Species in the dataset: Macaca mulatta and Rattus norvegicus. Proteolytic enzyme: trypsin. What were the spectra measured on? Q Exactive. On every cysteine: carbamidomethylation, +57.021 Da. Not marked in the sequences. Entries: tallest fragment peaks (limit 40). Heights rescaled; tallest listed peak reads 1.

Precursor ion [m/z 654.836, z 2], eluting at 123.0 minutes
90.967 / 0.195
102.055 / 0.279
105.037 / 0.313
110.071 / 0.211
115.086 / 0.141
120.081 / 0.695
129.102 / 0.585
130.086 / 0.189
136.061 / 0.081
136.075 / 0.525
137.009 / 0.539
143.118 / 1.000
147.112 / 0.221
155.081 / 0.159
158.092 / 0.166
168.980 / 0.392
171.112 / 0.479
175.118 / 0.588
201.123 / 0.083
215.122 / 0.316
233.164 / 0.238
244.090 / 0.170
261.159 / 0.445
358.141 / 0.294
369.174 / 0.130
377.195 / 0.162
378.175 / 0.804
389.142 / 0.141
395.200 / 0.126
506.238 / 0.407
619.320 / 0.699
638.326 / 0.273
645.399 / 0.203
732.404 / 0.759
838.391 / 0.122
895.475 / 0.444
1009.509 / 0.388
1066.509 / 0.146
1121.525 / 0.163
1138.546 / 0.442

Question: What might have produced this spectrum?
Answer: AVENYLIQ[+0.9840]MAR
Assignment confidence: 0.98
Runners-up: nothing close

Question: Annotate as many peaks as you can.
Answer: 175.118 [y_1], 377.195 [y_3], 506.238 [y_4], 619.320 [y_5], 732.404 [y_6], 895.475 [y_7], 1009.509 [y_8], 1138.546 [y_9], 171.112 [b_2], 158.092 [y_1-NH3], 1121.525 [y_9-NH3], 143.118 [a_2], 244.090 [internal-EN], 102.055 [imm E], 136.075 [imm Y]

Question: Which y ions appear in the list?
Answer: y1, y3, y4, y5, y6, y7, y8 and y9.

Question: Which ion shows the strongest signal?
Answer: Identity of m/z 143.118: a_2 - the first 2 residues (AV), charge 1+, minus CO.

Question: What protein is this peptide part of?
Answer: Programmed cell death protein 5 (PDCD5, F6S8R2, Macaca mulatta), residues 69 to 79 (other genes whose proteins hold it: 3).

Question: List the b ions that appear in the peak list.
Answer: b2.